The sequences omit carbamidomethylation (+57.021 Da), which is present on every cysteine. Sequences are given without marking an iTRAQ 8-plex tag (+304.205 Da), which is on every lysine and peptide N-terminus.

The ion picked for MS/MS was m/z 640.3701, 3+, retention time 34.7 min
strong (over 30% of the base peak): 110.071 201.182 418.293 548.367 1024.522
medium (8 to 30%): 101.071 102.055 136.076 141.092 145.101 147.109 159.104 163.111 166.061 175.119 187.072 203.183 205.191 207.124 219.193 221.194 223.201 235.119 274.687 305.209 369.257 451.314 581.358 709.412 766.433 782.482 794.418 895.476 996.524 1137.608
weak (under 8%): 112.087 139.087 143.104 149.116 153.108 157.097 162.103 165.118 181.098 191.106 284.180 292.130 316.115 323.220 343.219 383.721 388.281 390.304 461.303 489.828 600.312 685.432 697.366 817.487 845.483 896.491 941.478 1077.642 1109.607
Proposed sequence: IYQGEELPHPK [90%]
Calculated mass: 1918.0774 Da | Cleavages seen: 10 of 10 | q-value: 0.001 | Precursor neutral mass: 1918.088 Da | Residues whose order the peaks leave open: none
Peak annotations:
y2 548.367
b1 418.293
immonium H 110.071
b6 1024.522
int. PH 235.119
y1 451.314
cleaved tag 305.209
int. PH-28 207.124
b5 895.476
immonium Y 136.076
immonium E 102.055
b2 581.358
b3 709.412
b7 1137.608
y4 782.482
b4 766.433
immonium Q 101.071
y2^2+ 274.687
int. GE 187.072
a6 996.524
int. YQ 292.130
a1 390.304
a7 1109.607
y3^2+ 343.219
y3 685.432

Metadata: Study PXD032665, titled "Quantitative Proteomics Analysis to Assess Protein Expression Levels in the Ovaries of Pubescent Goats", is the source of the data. The sample derives from Capra hircus. Digestion: trypsin. Instrument = Q Exactive HF.